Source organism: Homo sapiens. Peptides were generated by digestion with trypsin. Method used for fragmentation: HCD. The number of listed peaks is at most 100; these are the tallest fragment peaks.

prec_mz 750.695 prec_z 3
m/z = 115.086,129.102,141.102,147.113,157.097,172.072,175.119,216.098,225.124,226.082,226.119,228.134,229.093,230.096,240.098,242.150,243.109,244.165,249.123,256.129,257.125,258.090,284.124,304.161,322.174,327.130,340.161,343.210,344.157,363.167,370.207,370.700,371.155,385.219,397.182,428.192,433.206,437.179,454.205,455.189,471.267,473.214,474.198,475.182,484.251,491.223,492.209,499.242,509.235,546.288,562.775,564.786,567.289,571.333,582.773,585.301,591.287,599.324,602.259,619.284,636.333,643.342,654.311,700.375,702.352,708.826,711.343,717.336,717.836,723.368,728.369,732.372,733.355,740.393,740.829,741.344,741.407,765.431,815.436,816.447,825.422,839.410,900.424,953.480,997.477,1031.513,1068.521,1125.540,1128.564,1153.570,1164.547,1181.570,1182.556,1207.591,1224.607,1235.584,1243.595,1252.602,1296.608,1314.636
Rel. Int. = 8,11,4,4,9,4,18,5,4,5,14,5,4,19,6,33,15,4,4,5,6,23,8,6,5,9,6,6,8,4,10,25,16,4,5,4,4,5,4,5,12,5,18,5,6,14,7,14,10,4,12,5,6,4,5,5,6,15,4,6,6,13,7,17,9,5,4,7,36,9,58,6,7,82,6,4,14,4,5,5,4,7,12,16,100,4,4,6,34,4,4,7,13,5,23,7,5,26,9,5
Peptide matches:
1. RSVQQEPQNGGAPC[+57.0215]PPLEER at M+1 [high, 90%]
Molecular formula: C92H149N31O33S; Calculated mass: 2248.0655 Da; Matched intensity: 59%; Protein: Somatomedin-B and thrombospondin type-1 domain-containing protein (SBSPON, Q8IVN8); Observed mass: 2249.063 Da (M+1 peak); Residues whose order the peaks leave open: R1-V3
Annotated peaks:
- int. NG, 172.072
- y(1), 175.119
- int. PQ, 226.119
- int. VQ, 228.134
- int. NGG, 229.093
- int. PC[+57.0215]-28, 230.096
- int. QN, 243.109
- int. QQ, 257.125
- int. PC[+57.0215], 258.090
- y(2), 304.161
- y(5)^2+, 322.174
- int. PQN, 340.161
- b(3), 343.210
- y(6)^2+, 370.700
- int. PQNG, 397.182
- y(3), 433.206
- int. PQNGG, 454.205
- b(4), 471.267
- y(8)^2+, 499.242
- y(4), 546.288
- b(10)^2+, 562.775
- a(5), 571.333
- b(11)-17^2+, 582.773
- b(11)^2+, 591.287
- b(5), 599.324
- y(5), 643.342
- a(6), 700.375
- b(6)-17, 711.343
- y(6)-17, 723.368
- b(6), 728.369
- y(6), 740.393
- b(7), 825.422
- y(7), 900.424
- b(8), 953.480
- y(8), 997.477
- y(9), 1068.521
- y(10), 1125.540
- a(11), 1153.570
- b(11)-17, 1164.547
- b(11), 1181.570
- y(11), 1182.556
- a(12), 1224.607
- b(12)-17, 1235.584
- b(12), 1252.602
- y(12), 1296.608